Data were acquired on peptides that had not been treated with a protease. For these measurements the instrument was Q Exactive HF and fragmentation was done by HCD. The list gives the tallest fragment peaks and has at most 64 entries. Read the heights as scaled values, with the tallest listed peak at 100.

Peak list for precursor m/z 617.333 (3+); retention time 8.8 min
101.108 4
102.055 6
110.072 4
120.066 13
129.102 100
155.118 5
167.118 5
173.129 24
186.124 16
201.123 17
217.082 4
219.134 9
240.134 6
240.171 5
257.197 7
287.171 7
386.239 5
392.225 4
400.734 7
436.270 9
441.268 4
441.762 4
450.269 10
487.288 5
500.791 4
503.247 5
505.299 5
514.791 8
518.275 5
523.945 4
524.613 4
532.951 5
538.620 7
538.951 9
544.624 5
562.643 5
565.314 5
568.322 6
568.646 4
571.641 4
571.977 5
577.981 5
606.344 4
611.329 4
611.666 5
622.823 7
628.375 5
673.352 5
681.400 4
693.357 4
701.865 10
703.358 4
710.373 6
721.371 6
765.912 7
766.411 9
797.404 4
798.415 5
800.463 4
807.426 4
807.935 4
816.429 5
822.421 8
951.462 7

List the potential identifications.
KKEGGKATVETDTGKTVT (firm, 99%)

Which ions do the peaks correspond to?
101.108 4 a1
102.055 6 y1-H2O
110.072 4 ?
120.066 13 y1
129.102 100 b2++
155.118 5 ?
167.118 5 ?
173.129 24 ?
186.124 16 internal GK
201.123 17 y2-H2O
217.082 4 internal TD
219.134 9 y2
240.134 6 ?
240.171 5 b2-NH3
257.197 7 b2
287.171 7 internal TGK
386.239 5 b3
392.225 4 b8-NH3++
400.734 7 b8++
436.270 9 ?
441.268 4 b9-H2O++
441.762 4 ?
450.269 10 b9++
487.288 5 y5-H2O
500.791 4 ?
503.247 5 ?
505.299 5 y5
514.791 8 b10++
518.275 5 ?
523.945 4 ?
524.613 4 ?
532.951 5 ?
538.620 7 ?
538.951 9 ?
544.624 5 ?
562.643 5 ?
565.314 5 b11++
568.322 6 ?
568.646 4 ?
571.641 4 ?
571.977 5 ?
577.981 5 ?
606.344 4 y6
611.329 4 prec-H2O+++
611.666 5 prec-H2O+++ 13C
622.823 7 b12++
628.375 5 b6
673.352 5 b13++
681.400 4 b7-H2O
693.357 4 ?
701.865 10 b14++
703.358 4 y7-H2O
710.373 6 ?
721.371 6 y7
765.912 7 b15++
766.411 9 b15++ 13C
797.404 4 y16++
798.415 5 ?
800.463 4 b8
807.426 4 b16-H2O++
807.935 4 b16-H2O++ 13C
816.429 5 b16++
822.421 8 y8
951.462 7 y9

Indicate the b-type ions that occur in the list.
b2, b3, b6, b8, b9, b10, b11, b12, b13, b14, b15 and b16.

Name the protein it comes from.
Fast skeletal muscle myosin heavy chain isoform 2 (G0YU49), residues 54 to 71 (other genes whose proteins hold it: 3).